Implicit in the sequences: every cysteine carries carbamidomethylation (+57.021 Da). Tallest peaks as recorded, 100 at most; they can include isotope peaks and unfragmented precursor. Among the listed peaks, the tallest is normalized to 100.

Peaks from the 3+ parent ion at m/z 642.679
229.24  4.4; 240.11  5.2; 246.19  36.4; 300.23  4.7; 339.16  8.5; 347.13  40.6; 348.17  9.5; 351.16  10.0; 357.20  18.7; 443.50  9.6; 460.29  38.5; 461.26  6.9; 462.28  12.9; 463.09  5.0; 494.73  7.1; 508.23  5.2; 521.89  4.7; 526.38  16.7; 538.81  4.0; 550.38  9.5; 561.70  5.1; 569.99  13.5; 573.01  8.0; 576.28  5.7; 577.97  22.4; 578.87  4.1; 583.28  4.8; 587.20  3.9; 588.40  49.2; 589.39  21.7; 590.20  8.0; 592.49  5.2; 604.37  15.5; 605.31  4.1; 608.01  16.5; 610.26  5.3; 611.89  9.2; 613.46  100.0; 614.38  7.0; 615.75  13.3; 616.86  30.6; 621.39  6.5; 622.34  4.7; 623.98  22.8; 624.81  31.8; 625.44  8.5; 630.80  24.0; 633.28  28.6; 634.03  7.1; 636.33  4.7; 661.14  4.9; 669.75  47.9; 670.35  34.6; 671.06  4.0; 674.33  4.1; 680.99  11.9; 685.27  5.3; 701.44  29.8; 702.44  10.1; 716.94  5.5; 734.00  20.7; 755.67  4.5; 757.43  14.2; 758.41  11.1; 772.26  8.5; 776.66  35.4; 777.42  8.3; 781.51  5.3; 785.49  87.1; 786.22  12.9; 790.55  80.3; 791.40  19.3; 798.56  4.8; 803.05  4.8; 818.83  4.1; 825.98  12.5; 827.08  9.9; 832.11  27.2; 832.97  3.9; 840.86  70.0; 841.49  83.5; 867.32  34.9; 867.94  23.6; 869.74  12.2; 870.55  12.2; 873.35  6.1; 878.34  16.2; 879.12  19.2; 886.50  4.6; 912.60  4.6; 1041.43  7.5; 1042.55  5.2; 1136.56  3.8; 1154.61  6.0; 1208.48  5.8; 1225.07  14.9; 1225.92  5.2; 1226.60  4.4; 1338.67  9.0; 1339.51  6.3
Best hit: VASVPEDDVELAIQLTAR
Confidence: near certain
PTMs: none; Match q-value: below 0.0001; Precursor neutral mass: 1925.015 Da; Order taken from the database: V1-A2, S3-V4, P5-E6, D7-E10, A17-R18
Annotated peaks: 246.19 -> y2 +AR; 347.13 -> y3 +T; 460.29 -> y4 +L; 588.40 -> y5 +Q; 701.44 -> y6 +I; 443.50 -> y8++ +LA; 785.49 -> y14++; 878.34 -> y16++ +SV; 357.20 -> b4; 583.28 -> b6 +PE; 1041.43 -> b10; 1154.61 -> b11 +L; 577.97 -> b11++; 613.46 -> b12++ +A; 1338.67 -> b13 +I; 669.75 -> b13++; 734.00 -> b14++ +Q; 790.55 -> b15++ +L; 840.86 -> b16++ +T; 825.98 -> y15-H2O++; 240.11 -> b3-H2O; 339.16 -> b4-H2O; 1136.56 -> b11-H2O; 604.37 -> b12-H2O++; 781.51 -> b15-H2O++; 832.11 -> b16-H2O++; 461.26 -> y4 13C; 589.39 -> y5 13C; 702.44 -> y6 13C; 1042.55 -> b10 13C; 1339.51 -> b13 13C

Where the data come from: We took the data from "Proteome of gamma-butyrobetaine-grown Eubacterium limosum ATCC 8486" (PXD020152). Source species: Eubacterium limosum. Sample conditions: strain: ATCC 8486; genome: CP019962.1; material: cells; treatment: gamma-butyrobetaine as growth substrate; dose: 50 mM; medium: defined anaerobic low salt medium. Proteins were proteolysed with trypsin. Measured on Orbitrap Fusion. Low-resolution MS/MS; allow 0.5 m/z on fragment masses.